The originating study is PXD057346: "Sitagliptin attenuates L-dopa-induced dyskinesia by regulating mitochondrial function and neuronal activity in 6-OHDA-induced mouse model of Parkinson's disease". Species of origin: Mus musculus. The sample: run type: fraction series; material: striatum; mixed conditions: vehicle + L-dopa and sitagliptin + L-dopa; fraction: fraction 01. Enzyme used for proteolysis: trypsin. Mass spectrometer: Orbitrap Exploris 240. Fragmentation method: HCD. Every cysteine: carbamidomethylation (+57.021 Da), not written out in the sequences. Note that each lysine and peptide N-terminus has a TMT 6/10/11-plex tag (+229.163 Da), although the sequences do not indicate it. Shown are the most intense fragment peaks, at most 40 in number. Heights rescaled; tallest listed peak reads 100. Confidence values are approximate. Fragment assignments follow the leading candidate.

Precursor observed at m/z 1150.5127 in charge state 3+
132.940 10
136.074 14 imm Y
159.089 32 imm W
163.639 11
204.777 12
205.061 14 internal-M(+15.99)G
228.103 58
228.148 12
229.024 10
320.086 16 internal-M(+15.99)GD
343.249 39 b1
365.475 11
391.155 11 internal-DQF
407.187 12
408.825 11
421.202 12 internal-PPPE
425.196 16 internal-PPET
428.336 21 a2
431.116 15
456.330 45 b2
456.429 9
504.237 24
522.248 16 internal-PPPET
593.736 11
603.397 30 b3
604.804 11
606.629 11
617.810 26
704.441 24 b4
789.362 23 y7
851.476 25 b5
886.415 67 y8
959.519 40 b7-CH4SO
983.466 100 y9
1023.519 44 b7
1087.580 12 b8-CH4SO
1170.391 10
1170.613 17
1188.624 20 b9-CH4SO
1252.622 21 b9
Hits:
* LIFTM(+15.99)GDQTYNEM(+15.99)GDVDQFPPPETWGSL	0.90
Modified residues: oxidation on M5 and oxidation on M13
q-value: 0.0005
Taxon: Mus musculus